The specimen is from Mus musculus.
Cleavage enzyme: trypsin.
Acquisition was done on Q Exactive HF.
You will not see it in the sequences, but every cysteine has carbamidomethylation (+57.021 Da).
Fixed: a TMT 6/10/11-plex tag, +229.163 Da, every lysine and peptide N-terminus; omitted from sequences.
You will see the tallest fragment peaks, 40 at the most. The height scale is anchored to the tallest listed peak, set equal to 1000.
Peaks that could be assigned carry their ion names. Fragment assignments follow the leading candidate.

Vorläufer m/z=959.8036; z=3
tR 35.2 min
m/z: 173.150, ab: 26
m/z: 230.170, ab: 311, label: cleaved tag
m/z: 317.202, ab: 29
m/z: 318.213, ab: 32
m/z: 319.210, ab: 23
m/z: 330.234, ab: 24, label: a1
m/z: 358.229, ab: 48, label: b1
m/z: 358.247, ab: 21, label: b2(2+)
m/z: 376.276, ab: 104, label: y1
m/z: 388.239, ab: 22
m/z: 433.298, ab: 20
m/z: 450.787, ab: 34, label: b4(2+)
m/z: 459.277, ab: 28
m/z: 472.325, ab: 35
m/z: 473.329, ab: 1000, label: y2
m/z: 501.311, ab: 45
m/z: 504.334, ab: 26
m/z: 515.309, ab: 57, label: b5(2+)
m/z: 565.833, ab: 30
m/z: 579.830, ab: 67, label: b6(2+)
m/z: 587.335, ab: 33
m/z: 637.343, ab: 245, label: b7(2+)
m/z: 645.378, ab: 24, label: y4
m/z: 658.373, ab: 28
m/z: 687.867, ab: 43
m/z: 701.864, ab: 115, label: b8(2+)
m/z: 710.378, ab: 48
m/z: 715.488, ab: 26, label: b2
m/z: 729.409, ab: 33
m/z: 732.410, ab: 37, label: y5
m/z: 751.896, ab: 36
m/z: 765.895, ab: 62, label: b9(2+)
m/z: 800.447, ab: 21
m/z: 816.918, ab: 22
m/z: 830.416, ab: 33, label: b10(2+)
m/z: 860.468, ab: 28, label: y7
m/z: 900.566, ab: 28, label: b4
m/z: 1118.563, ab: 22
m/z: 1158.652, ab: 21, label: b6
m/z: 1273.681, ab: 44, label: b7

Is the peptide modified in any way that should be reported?
None to report.

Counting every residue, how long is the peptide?
21 residues long.

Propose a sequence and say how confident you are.
1. QKANEEDEQEEGGDGASGDPK, probability 0.99